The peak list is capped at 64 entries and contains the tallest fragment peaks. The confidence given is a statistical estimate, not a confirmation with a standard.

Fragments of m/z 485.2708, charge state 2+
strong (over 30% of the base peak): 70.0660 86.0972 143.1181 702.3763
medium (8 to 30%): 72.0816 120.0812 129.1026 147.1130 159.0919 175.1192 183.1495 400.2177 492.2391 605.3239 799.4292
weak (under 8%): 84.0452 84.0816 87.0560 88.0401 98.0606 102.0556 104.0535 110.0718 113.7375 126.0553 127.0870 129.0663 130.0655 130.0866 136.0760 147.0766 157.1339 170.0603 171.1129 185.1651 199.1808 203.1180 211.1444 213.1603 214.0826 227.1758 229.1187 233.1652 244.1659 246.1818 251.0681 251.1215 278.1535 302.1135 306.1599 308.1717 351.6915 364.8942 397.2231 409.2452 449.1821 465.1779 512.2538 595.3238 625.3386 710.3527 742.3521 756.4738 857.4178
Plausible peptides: {"GLPPLWMR": "99%"}
Precursor mass error: +0.5 ppm
Intensity explained: 68%
Bond coverage: 6 of 7
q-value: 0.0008
Labelled peaks: 70.0660 [imm P]; 86.0972 [imm L/I]; 702.3763 [y5]; 143.1181 [a2]; 799.4292 [y6]; 175.1192 [y1]; 605.3239 [y4]; 159.0919 [imm W]; 183.1495 [LP-CO internal]; 492.2391 [y3]; 400.2177 [y6 2+]; 171.1129 [b2]; 351.6915 [y5 2+]; 211.1444 [LP internal]; 397.2231 [PLW internal]; 104.0535 [imm M]; 306.1599 [y2]

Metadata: Proteins were proteolysed with trypsin. For these measurements the instrument was Q Exactive.